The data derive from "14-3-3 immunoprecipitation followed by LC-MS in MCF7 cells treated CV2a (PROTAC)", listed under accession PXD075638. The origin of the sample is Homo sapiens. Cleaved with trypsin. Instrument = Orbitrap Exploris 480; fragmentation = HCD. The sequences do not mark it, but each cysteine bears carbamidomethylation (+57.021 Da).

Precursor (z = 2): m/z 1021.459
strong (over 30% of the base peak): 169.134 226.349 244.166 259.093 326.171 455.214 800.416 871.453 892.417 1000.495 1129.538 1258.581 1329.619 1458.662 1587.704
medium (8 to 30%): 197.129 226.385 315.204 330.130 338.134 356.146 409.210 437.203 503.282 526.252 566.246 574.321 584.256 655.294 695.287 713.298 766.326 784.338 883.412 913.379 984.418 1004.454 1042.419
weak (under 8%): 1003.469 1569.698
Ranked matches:
- EEPVEEAEEEAPEASTAPK, 99%
PTMs: none
Molecular formula: C85H132N20O38
Calculated mass: 2040.9011 Da
Cleavages seen: 14 of 18
From protein: Zinc finger and BTB domain-containing protein 21 (ZBTB21, Q9ULJ3)
Position in protein: 880-898
Taxon: Homo sapiens
Precursor neutral mass: 2040.903 Da
Fragment matches: {"169.134": "PV-CO internal", "197.129": "PV internal", "244.166": "y2", "259.093": "b2", "315.204": "y3", "326.171": "EPV internal", "330.130": "EEA internal", "338.134": "b3-H2O", "356.146": "b3", "437.203": "b4-H2O", "455.214": "b4", "503.282": "y5", "526.252": "PVEEA internal", "566.246": "b5-H2O", "574.321": "y6", "584.256": "b5", "655.294": "PVEEAE internal", "695.287": "b6-H2O", "713.298": "b6", "766.326": "b7-H2O", "784.338": "b7", "800.416": "y8", "871.453": "y9", "883.412": "y17-H2O^2", "892.417": "y17^2", "913.379": "b8", "1000.495": "y10", "1042.419": "b9", "1129.538": "y11", "1258.581": "y12", "1329.619": "y13", "1458.662": "y14", "1569.698": "y15-H2O", "1587.704": "y15"}